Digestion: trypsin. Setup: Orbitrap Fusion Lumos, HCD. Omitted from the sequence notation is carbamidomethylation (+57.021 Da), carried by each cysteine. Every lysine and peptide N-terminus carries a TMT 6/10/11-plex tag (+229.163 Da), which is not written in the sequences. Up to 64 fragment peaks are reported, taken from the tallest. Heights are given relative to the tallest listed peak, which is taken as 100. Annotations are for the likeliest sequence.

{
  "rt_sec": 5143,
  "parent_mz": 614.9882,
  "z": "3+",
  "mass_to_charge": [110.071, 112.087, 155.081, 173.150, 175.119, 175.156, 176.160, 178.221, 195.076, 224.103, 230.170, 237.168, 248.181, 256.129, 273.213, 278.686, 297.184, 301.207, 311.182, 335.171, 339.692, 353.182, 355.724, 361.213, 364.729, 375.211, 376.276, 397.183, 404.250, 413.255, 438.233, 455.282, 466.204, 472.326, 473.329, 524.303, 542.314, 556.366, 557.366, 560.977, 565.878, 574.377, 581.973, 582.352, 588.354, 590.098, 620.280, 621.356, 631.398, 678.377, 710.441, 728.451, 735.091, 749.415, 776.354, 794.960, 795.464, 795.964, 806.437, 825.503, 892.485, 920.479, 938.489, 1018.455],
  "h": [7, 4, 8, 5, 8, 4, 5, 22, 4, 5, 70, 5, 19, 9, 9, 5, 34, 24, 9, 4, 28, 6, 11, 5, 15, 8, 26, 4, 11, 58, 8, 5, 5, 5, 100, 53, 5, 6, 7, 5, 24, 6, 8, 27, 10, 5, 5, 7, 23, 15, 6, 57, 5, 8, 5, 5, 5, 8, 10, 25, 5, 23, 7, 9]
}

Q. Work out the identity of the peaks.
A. {"y1": 376.276, "y2": 473.329, "y2++": 237.168, "y3": 574.377, "y4": 631.398, "y5": 728.451, "y5++": 364.729, "y6": 825.503, "y6++": 413.255, "b1": 301.207, "b3": 455.282, "b6": 776.354, "b9": 1018.455, "y3-H2O": 556.366, "y3-H2O++": 278.686, "y5-H2O": 710.441, "y5-H2O++": 355.724, "y6-H2O++": 404.250, "b4-H3PO4": 524.303, "b5-H3PO4": 621.356, "b6-H3PO4": 678.377, "b7-H3PO4": 749.415, "b8-H3PO4": 806.437, "b9-H3PO4": 920.479, "a1": 273.213, "PG internal": 155.081, "PGT internal": 256.129, "PPGT internal": 353.182, "PGAGN internal": 397.183, "intact tag": 230.170}

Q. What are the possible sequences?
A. APGS[+79.9663]PGAGNPPGTPK (prob. 0.99)

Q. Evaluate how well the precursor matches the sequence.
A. Compared with the calculated m/z (614.9887), the error amounts to -0.8 ppm.

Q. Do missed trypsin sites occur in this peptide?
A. No, none.